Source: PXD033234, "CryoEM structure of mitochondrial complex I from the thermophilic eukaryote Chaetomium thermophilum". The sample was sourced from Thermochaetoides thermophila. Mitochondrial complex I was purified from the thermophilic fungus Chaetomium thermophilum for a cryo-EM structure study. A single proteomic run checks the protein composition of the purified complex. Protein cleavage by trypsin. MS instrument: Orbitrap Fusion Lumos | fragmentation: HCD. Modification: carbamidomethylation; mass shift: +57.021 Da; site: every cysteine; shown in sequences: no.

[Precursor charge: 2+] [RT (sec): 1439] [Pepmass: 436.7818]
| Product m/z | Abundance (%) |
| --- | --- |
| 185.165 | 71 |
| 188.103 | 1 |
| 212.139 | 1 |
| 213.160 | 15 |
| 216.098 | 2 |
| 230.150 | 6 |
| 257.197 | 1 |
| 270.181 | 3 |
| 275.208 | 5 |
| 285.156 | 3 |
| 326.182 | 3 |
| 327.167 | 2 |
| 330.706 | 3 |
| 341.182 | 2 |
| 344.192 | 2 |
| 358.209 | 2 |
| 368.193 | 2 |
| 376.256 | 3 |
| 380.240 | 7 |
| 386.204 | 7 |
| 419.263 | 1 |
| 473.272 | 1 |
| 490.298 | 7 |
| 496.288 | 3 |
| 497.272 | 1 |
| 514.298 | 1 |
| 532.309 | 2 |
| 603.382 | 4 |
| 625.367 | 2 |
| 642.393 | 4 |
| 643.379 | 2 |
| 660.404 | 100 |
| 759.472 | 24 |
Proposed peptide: LVGLNTKK
Match confidence: 99%
Mods: none
Elemental formula: C39H73N11O11
Error: -0.1 ppm
Bonds covered: 6 of 7
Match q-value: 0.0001
Measured neutral mass: 871.549 Da
Fragment ions: 660.404 (y6), 185.165 (a2), 759.472 (y7), 213.160 (b2), 386.204 (int GLNT), 490.298 (y4), 380.240 (y7^2+), 230.150 (int TK), 275.208 (y2), 603.382 (y5), 642.393 (y6-18), 376.256 (y3), 285.156 (int GLN), 270.181 (b3), 326.182 (int NTK-18), 330.706 (y6^2+), 643.379 (y6-17), 216.098 (int NT), 344.192 (int NTK), 188.103 (int NT-28), 473.272 (y4-17), 212.139 (int TK-18), 257.197 (y2-18)